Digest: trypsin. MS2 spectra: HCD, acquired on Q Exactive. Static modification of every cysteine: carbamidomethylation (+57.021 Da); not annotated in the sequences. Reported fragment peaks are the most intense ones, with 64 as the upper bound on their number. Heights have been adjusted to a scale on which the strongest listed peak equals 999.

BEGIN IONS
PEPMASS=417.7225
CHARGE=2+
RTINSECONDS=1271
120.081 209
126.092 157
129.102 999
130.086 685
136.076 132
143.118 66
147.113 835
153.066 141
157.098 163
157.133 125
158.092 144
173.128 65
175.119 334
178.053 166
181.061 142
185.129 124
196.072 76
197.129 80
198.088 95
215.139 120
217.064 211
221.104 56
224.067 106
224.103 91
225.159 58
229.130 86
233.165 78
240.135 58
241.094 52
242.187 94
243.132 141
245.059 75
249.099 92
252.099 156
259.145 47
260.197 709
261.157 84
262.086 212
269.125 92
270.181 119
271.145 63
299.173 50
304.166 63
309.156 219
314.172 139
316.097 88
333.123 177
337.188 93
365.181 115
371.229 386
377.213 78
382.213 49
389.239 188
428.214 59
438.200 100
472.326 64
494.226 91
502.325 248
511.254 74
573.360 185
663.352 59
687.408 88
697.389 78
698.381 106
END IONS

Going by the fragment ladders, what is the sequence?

The precursor is at m/z 417.7225, its charge is 2+, and its neutral mass is 833.430 Da.

Beginning at water plus a proton (19.018), read the y ions from the C-terminus:
y1 147.113: +128.095 = K
y2 260.197: +113.084 = L/I
y3 389.239: +129.042 = E
y4 502.325: +113.086 = L/I
y5 573.360: +71.035 = A
y6 687.408: +114.048 = N
From the final y ion to the whole peptide (MH+): 147.03 = M(+15.99)

b ions in order from the N-terminus, measured from a proton (1.007):
b2 262.086: +261.079 = a mass that would fit C(+57.02) + T, or M(+15.99) + N
b3 333.123: +71.037 = A

The assignment is M[+15.9949]NALEIK, and calculation gives its mass as 833.432 Da. The masses do not tell L from I, so that choice is not read from the ladders.

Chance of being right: 99%
Peak labels: 129.10 is y(1)-H2O, 147.11 is y(1), 260.20 is y(2), 130.09 is y(1)-NH3, 371.23 is y(3)-H2O, 502.33 is y(4), 262.09 is b(2), 389.24 is y(3), 573.36 is y(5), 333.12 is b(3), 314.17 is int(ALE), 198.09 is b(2)-CH4SO, 242.19 is y(2)-H2O, 269.13 is b(3)-CH4SO, 316.10 is b(3)-NH3, 687.41 is y(6), 245.06 is b(2)-NH3, 511.25 is b(5)-CH4SO, 428.21 is int(NALE), 299.17 is int(NAL)